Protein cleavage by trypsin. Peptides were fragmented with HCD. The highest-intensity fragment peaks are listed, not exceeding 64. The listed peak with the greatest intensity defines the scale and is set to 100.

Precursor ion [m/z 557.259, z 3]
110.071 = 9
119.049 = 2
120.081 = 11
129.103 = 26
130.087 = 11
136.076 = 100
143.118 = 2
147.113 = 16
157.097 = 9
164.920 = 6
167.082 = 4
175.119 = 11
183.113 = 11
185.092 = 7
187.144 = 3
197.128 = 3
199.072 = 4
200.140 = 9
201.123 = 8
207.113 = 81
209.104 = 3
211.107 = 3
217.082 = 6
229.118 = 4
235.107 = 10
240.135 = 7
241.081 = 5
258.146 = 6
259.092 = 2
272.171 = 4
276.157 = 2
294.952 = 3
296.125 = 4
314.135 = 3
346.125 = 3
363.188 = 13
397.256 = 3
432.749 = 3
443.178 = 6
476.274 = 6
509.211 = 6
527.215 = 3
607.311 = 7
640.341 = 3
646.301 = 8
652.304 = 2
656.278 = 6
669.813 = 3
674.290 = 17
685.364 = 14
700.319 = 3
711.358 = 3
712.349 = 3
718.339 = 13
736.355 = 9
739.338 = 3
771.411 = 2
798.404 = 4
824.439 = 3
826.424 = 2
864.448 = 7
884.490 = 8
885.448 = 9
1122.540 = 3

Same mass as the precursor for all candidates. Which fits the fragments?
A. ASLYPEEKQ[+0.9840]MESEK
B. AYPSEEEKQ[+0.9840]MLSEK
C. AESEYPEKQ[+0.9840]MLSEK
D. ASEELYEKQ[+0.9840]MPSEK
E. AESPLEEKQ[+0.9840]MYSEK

Final answer: B, AYPSEEEKQ[+0.9840]MLSEK. Matched b and y ions by option: 3 for A, 11 for B, 7 for C, 3 for D and 3 for E.

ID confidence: very high
Fragment assignments: 129.103 is y1-H2O, 130.087 is y1-NH3, 136.076 is Imm-Y, 147.113 is y1, 157.097 is internal PS-CO, 167.082 is internal PS-H2O, 183.113 is internal LS-H2O, 185.092 is internal PS, 199.072 is internal SE-H2O, 201.123 is internal LS, 207.113 is a2, 217.082 is internal SE, 235.107 is b2, 241.081 is internal EE-H2O, 258.146 is y2-H2O, 259.092 is internal EE, 276.157 is y2, 296.125 is internal PSE-H2O, 314.135 is internal PSE, 346.125 is internal SEE, 363.188 is y3, 443.178 is internal PSEE, 476.274 is y4, 607.311 is y5, 669.813 is y11^2, 700.319 is internal PSEEEK, 718.339 is y12^2, 736.355 is y6, 864.448 is y7, 1122.540 is y9